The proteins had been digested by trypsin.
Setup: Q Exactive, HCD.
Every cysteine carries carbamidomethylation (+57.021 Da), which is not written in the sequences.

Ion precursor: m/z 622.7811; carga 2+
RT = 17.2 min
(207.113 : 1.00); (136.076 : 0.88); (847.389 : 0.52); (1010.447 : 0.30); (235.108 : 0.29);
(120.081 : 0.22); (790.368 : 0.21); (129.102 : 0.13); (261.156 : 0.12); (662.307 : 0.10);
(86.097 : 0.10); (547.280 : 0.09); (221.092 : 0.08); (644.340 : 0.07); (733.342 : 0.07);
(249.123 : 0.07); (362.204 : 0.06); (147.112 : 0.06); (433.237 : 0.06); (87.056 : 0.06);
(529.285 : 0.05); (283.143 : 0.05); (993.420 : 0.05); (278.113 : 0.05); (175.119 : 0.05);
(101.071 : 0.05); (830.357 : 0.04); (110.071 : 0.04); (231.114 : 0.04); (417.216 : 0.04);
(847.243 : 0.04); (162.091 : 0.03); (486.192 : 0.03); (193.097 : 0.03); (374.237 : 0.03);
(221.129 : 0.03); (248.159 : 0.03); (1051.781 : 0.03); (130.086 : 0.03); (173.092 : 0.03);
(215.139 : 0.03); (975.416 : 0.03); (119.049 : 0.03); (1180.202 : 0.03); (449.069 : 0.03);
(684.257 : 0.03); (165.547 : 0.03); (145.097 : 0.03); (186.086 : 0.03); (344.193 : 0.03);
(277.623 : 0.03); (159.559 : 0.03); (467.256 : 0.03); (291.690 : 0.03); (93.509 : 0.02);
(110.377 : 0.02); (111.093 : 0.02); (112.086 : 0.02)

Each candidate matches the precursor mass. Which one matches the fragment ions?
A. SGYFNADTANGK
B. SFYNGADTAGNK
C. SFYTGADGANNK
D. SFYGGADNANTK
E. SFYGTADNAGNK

The peptide is SFYGGADNANTK (D).

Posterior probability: 0.99
Peak labels: y1 = 147.112; y2 = 248.159; y3 = 362.204; y4 = 433.237; y5 = 547.280; y6 = 662.307; y7 = 733.342; y8 = 790.368; y9 = 847.389; y10 = 1010.447; b2 = 235.108; y1-H2O = 129.102; y1-NH3 = 130.086; y3-H2O = 344.193; y9-NH3 = 830.357; y10-NH3 = 993.420; a2 = 207.113; internal NA = 186.086; internal YG-CO = 193.097; internal YG = 221.092; internal YGG = 278.113; imm N = 87.056; imm F = 120.081; imm Y = 136.076